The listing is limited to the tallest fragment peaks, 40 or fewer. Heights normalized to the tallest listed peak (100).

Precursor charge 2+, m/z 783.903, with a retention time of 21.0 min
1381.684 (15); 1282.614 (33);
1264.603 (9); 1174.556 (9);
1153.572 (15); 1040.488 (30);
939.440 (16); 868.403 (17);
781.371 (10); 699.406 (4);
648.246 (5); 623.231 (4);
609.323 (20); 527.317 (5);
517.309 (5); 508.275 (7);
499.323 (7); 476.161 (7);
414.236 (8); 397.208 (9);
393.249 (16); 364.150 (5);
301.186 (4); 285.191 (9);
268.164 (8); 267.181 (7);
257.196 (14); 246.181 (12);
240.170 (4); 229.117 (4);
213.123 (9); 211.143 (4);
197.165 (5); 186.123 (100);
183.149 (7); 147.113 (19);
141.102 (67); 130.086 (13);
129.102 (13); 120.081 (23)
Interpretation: [+57.0215]-KVEITASGDTDFVK
Certainty: 90%
Theoretical neutral mass: 1565.7937 Da
Interpreted peaks:
120.081	imm F
129.102	y1-H2O
130.086	y1-NH3
147.113	y1
186.123	b1
229.117	internal VE
246.181	y2
257.196	a2
267.181	b2-H2O
268.164	b2-NH3
285.191	b2
364.150	internal TDF
393.249	y3
397.208	b3-NH3
414.236	b3
499.323	a4
508.275	y4
527.317	b4
609.323	y5
699.406	b6
781.371	y7
868.403	y8
939.440	y9
1040.488	y10
1153.572	y11
1174.556	b11
1264.603	y12-H2O
1282.614	y12
1381.684	y13

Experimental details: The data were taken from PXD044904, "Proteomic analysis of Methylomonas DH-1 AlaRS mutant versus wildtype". The sample under study is from Methylomonas sp. Sample details: strain: DH-1; material: cells; medium: nitrate mineral salts medium with 20% methane. The digest was prepared with trypsin. Fragment spectra were generated by HCD and measured on Q Exactive Plus.